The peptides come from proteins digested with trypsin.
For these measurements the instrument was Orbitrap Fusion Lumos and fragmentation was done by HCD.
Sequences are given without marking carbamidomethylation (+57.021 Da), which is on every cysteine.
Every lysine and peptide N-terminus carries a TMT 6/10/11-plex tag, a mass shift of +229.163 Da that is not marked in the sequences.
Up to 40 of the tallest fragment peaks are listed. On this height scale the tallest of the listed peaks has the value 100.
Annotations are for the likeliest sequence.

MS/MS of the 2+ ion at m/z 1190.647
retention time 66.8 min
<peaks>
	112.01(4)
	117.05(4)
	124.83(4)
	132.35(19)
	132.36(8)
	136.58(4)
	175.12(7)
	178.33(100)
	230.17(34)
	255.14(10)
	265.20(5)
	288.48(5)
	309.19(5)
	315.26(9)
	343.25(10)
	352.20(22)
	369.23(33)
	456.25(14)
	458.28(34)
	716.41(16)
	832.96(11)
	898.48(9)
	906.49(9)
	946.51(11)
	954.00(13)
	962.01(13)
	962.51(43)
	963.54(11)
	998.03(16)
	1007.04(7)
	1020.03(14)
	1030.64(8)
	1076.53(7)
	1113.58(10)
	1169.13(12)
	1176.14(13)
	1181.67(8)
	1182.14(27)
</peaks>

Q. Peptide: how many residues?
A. Residues: 16.

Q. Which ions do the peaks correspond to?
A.
175.12 → y1
230.17 → tag ion
255.14 → y2-NH3
315.26 → a1
343.25 → b1
352.20 → y3-NH3
369.23 → y3
456.25 → y4
458.28 → b2
716.41 → y6
832.96 → b10++
906.49 → b11++
946.51 → y8
954.00 → b12-H2O++
962.01 → y14++
998.03 → b13-NH3++
1030.64 → b5
1182.14 → precursor-NH3++

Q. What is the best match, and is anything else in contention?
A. {"IDQSKFQETEFLSPPR": "99%"}

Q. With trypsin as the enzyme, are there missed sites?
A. 1, C-terminal to K5.

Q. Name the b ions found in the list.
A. b1, b2, b5, b10 and b11.